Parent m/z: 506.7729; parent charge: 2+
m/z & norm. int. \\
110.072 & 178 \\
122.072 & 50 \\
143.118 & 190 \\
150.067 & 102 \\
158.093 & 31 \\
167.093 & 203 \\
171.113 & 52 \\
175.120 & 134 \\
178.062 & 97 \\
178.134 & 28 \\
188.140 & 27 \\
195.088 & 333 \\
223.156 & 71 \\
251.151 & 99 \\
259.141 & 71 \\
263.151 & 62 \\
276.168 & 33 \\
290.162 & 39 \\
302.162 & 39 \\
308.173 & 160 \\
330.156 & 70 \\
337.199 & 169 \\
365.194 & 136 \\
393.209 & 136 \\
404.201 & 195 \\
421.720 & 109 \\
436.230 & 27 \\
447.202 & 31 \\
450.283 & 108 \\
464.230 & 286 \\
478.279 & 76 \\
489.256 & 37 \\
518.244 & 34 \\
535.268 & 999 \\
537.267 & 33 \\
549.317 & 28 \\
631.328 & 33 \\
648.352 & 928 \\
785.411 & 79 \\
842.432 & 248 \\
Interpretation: GIGHLAGMTR
Match confidence: very high
Modified residues: none | Elemental formula: C42H73N15O12S | Calculated monoisotopic mass: 1011.5284 Da | Precursor error: +2.8 ppm | Matched intensity: 86% | Protein match: F-box/LRR-repeat protein 14 (FBXL14, Q8N1E6) | Residues: 186-195 | Residues the ladder does not order: G1-I2, G7-M8
Fragment matches: 535.268 [y5] | 648.352 [y6] | 195.088 [int. GH] | 464.230 [y4] | 842.432 [y8] | 167.093 [int. GH-28] | 143.118 [a2] | 110.072 [H immonium] | 337.199 [a4] | 308.173 [int. IGH] | 365.194 [b4] | 393.209 [y7(2+)] | 175.120 [y1] | 421.720 [y8(2+)] | 450.283 [a5] | 251.151 [int. HL] | 785.411 [y7] | 478.279 [b5] | 259.141 [y2-17] | 223.156 [int. HL-28] | 171.113 [b2] | 518.244 [y5-17] | 276.168 [y2] | 631.328 [y6-17] | 447.202 [y4-17] | 158.093 [y1-17] | 549.317 [b6]

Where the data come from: The material is from Homo sapiens. Fragmentation type: HCD.